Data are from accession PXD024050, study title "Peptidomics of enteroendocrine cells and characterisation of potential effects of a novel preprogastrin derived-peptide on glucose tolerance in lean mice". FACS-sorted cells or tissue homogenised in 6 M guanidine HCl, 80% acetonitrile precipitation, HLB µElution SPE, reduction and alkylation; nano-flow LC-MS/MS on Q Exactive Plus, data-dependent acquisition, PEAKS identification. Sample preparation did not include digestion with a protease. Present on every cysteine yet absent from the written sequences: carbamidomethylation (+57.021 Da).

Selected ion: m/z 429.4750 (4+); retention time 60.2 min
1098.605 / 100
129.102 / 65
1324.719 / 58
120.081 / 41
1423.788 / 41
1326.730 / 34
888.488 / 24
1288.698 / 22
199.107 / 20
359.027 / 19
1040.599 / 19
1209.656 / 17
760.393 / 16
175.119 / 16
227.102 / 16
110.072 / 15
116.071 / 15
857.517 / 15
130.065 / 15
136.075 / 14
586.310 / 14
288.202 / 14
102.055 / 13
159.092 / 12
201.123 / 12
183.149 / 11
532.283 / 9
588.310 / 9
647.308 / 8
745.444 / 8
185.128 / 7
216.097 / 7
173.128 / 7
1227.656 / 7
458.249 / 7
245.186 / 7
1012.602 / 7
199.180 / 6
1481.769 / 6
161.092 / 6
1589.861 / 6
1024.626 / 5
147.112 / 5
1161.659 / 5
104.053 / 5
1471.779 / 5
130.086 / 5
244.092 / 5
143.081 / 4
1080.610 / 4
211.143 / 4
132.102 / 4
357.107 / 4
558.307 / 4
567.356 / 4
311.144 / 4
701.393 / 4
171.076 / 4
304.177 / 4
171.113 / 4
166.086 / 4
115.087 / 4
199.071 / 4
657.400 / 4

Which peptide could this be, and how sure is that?
1) NEFPEPIKLDKNDR (very strong)

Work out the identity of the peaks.
y1: 175.12
y4: 532.28
y5: 647.31
y6: 760.39
y7: 888.49
y10: 1227.66
y11: 1324.72
y12: 1471.78
b2: 244.09
y9-H2O: 1080.61
y10-H2O: 1209.66
a2: 216.10
imm. E: 102.06
imm. F: 120.08

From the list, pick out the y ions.
y1, y4, y5, y6, y7, y10, y11 and y12.

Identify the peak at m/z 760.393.
The identity of the m/z 760.393 peak is y6: the last 6 residues (LDKNDR), charge 1+.

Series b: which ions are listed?
b2.

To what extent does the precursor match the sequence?
By calculation the m/z is 429.4744, which means an error of +1.3 ppm.